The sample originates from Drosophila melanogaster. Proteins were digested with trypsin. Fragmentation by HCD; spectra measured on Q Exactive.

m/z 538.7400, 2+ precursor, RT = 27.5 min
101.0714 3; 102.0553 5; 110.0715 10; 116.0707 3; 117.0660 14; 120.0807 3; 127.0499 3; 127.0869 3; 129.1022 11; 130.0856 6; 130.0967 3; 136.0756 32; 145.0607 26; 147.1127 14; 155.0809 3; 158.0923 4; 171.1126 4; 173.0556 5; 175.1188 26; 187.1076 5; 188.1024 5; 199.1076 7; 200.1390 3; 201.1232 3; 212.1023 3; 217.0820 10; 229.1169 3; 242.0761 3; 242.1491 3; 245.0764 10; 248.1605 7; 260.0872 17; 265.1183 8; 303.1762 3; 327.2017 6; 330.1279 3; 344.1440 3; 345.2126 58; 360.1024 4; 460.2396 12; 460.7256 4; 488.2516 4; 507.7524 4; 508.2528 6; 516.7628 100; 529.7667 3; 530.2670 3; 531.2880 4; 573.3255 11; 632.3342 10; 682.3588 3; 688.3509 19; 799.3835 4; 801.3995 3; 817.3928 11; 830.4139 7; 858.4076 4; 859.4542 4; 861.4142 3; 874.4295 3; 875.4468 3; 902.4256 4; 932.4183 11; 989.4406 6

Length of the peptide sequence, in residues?
10 residues in total.

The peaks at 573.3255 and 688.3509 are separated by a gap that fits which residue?
That is a gap of 115.0254, so it matches aspartate (D) (residue mass 115.0269).

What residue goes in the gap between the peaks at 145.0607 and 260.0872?
Gap 115.0265: aspartate (D), residue mass 115.0269.

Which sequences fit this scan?
SGDEDLDPTK 99%

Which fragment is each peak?
imm E 102.0553, a_2 117.0660, b_2-18 127.0499, y_1-18 129.1022, y_1-17 130.0856, b_2 145.0607, y_1 147.1127, b_3-18 242.0761, y_2 248.1605, b_3 260.0872, y_3-18 327.2017, internal-DLD 344.1440, y_3 345.2126, internal-DED 360.1024, y_4 460.2396, y_5 573.3255, y_6 688.3509, y_7-18 799.3835, y_7 817.3928, y_8 932.4183, y_9 989.4406

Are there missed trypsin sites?
Zero missed sites.